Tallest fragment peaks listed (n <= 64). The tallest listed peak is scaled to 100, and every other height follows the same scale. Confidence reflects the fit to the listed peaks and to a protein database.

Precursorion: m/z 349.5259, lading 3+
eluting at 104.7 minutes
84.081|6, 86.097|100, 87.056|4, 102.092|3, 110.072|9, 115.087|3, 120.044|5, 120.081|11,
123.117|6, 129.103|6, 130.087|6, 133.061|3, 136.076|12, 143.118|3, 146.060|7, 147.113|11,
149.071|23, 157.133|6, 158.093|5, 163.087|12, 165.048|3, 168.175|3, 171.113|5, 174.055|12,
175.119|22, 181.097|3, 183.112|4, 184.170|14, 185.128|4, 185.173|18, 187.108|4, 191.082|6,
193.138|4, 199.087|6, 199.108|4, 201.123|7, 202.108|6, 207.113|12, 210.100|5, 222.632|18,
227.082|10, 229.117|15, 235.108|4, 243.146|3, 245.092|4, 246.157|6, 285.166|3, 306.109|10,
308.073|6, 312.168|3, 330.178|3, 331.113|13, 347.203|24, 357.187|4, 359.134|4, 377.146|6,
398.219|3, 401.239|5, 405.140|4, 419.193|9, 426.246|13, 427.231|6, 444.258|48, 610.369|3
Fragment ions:
175.119  y1 +R
419.193  y3 +ED
210.100  y3++
187.108  b2 +SV
444.258  b4 +RT
222.632  b4++
158.093  y1-NH3
426.246  b4-H2O
427.231  b4-NH3
610.369  b6-H2O
86.097  immonium L/I
Likeliest peptide: SVRTLAEDR [0.70]
Measured neutral mass: 1045.556 Da

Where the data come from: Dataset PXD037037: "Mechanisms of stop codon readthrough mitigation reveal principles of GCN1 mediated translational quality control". Species in the dataset: Caenorhabditis elegans and Homo sapiens. Digestion protease: trypsin. Spectra were recorded on Q Exactive HF using HCD fragmentation.